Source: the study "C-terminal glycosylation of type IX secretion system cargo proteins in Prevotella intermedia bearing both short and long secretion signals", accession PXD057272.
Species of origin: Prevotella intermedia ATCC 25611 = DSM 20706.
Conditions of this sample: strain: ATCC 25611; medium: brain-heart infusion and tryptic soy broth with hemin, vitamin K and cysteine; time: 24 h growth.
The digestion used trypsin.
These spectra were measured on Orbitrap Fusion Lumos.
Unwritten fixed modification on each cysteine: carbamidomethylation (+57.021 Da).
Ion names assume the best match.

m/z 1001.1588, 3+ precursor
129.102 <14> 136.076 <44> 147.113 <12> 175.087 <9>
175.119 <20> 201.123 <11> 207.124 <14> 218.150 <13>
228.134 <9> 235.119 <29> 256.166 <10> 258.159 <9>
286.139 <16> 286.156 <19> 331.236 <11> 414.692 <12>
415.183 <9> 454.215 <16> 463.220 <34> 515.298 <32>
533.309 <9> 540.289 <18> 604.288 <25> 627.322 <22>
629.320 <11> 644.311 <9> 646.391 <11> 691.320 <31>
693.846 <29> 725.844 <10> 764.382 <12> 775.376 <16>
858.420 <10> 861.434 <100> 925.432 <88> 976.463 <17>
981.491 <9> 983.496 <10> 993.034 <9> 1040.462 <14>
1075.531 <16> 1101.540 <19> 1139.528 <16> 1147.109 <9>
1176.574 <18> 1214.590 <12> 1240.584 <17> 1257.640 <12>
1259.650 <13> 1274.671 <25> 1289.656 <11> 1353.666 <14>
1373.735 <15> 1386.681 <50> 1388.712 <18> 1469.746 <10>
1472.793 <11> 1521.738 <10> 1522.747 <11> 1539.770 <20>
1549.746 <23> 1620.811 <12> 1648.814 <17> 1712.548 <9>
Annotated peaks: 175.119 y1+; 604.288 y5+; 691.320 y6+; 414.692 y7++; 925.432 y8+; 463.220 y8++; 1040.462 y9+; 1139.528 y10+; 1240.584 y11+; 1353.666 y12+; 286.156 b2+; 981.491 b9+; 1257.640 b11+; 629.320 b11++; 1386.681 b12+; 693.846 b12++; 1549.746 b13+; 775.376 b13++; 1648.814 b14+; 540.289 y5-CH4SO+; 627.322 y6-CH4SO+; 764.382 y7-CH4SO+; 861.434 y8-CH4SO+; 454.215 y8-H2O++; 976.463 y9-CH4SO+; 1075.531 y10-CH4SO+; 1176.574 y11-CH4SO+; 1289.656 y12-CH4SO+; 258.159 a2+; 1620.811 a14+; 201.123 internal-TV; 207.124 internal-PH-CO; 235.119 internal-PH; 136.076 immonium Y
Matches: {"VWAGNARPEYLEYVITVDPHSPNM[Oxidation]AR": 0.99}
Calculated mass: 3000.4552 Da
Explained intensity: 68%
Cleavages seen: 14 of 25
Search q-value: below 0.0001
Precursor neutral mass: 3000.455 Da